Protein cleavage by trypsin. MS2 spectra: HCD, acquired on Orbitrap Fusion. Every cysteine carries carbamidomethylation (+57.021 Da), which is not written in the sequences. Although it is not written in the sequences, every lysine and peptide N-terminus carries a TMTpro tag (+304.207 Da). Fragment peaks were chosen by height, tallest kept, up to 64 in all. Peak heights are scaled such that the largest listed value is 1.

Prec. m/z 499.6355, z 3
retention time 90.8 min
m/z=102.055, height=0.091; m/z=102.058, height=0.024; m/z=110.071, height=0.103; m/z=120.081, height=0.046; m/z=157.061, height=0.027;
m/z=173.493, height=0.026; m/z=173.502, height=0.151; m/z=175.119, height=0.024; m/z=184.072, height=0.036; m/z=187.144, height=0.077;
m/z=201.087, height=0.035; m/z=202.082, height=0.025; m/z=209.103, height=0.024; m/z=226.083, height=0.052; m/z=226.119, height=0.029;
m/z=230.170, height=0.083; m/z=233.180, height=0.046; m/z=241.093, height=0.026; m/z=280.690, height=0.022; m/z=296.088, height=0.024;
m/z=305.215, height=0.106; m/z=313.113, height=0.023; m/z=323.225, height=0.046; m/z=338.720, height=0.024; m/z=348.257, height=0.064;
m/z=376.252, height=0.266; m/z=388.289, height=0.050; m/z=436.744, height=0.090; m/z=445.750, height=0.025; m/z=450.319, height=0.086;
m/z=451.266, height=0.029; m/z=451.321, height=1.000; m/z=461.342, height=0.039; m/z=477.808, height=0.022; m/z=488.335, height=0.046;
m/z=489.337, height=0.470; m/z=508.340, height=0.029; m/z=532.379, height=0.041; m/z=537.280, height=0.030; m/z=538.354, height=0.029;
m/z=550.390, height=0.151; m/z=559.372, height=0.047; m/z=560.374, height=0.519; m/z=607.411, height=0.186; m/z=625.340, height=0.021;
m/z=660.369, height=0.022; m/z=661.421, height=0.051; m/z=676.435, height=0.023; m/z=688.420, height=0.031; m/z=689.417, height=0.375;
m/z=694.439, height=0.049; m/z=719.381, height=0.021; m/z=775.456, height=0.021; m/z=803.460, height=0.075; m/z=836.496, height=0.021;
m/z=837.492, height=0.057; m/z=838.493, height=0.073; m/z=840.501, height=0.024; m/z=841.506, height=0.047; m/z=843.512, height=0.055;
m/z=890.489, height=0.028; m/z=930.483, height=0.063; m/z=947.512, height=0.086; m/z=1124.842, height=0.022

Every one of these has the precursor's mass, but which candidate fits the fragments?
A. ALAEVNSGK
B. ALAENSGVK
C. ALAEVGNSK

ALAENSGVK, labeled B.

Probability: 99%
Annotated peaks: 102.055: E immonium, 184.072: int NS-H2O, 201.087: int AE, 202.082: int NS, 305.215: tag ion, 338.720: y4-H2O++, 348.257: a1+, 376.252: b1+, 451.321: y1+, 461.342: a2+, 489.337: b2+, 532.379: a3+, 550.390: y2+, 560.374: b3+, 607.411: y3+, 661.421: a4+, 676.435: y4-H2O+, 689.417: b4+, 694.439: y4+, 803.460: b5+, 890.489: b6+, 930.483: b7-NH3+, 947.512: b7+